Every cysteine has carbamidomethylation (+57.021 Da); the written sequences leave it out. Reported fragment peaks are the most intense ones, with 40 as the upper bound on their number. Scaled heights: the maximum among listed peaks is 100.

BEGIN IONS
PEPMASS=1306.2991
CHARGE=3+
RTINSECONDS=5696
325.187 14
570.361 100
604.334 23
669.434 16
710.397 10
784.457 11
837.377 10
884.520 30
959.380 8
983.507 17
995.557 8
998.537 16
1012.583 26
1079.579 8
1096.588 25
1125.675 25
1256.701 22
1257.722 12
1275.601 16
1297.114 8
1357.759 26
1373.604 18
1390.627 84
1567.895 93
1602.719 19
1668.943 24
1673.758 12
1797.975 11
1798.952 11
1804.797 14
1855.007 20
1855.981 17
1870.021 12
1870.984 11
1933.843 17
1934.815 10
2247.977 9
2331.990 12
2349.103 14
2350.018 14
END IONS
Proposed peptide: unassigned
Measured neutral mass: 3915.875 Da

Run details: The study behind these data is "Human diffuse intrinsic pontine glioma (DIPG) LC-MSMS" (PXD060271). Sample species: Homo sapiens. Conditions of this sample: material: cells; extract: anti-Flag immunoprecipitation. Digestion enzyme: trypsin. Mass spectrometer Q Exactive HF, fragmentation HCD.